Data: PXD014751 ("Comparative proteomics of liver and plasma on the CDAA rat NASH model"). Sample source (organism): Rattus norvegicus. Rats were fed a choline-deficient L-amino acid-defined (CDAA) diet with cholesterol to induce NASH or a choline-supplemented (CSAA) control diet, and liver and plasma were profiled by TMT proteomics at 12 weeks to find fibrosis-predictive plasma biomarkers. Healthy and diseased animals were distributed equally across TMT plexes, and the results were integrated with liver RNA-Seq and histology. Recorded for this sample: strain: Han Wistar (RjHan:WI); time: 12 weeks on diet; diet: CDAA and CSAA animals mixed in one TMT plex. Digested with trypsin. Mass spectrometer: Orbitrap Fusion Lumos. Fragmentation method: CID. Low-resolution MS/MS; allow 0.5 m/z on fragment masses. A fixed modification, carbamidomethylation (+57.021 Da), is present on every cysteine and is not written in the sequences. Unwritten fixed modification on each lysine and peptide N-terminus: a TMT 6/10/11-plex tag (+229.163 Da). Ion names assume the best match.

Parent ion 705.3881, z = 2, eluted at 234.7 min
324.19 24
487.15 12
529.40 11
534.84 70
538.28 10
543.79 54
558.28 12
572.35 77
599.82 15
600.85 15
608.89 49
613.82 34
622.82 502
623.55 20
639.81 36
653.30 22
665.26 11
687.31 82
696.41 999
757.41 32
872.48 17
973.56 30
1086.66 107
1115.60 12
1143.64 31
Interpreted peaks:
y3: 324.19
y6: 653.30
b5: 757.41
b6: 872.48
b7: 973.56
b8: 1086.66
b9: 1143.64
precursor-H2O^2+: 696.41
Best hit: TVVDIDTLGTF (firm)
Mods: only the fixed ones | Precursor mass error: -2.6 ppm | Bonds covered: 5 of 10 | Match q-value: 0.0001 | Measured neutral mass: 1408.762 Da | Order not shown by the fragments: T1-I5, T10-F11